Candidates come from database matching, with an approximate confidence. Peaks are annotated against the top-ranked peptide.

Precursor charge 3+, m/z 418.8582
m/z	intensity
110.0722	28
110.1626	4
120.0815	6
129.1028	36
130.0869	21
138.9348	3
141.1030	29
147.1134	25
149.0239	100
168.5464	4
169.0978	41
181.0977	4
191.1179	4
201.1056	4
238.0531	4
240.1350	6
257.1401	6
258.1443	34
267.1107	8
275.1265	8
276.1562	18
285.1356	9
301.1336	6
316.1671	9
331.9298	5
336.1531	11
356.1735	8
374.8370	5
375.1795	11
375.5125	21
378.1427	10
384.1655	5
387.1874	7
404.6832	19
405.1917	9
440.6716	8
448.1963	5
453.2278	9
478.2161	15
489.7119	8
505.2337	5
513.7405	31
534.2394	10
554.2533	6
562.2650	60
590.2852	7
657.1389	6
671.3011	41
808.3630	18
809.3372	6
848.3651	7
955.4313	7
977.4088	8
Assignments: 147.1134 = y1, 276.1562 = y2, 405.1917 = y3, 534.2394 = y4, 671.3011 = y5, 336.1531 = y5^2, 808.3630 = y6, 404.6832 = y6^2, 955.4313 = y7, 478.2161 = y7^2, 513.7405 = y8^2, 562.2650 = y9^2, 375.1795 = y9^3, 129.1028 = y1-H2O, 130.0869 = y1-NH3, 258.1443 = y2-H2O, 387.1874 = y3-H2O, 201.1056 = a2, 141.1030 = internal PA-CO, 169.0978 = internal PA, 257.1401 = internal FH-CO, 267.1107 = internal HE, 275.1265 = internal HH, 285.1356 = internal FH, 316.1671 = internal PAF, 356.1735 = internal AFH, 453.2278 = internal PAFH, 590.2852 = internal PAFHH, 110.0722 = Imm-H, 120.0815 = Imm-F
Peptide: MPAFHHEEEK
Match confidence: 99%
Modifications: none | Monoisotopic mass: 1253.5499 Da | Error: +2.3 ppm | Explained intensity: 70% | Bond coverage: 9 of 9 | Neutral mass: 1253.553 Da

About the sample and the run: Source organism: Homo sapiens. Enzyme used for proteolysis: trypsin. Fragmentation used: HCD.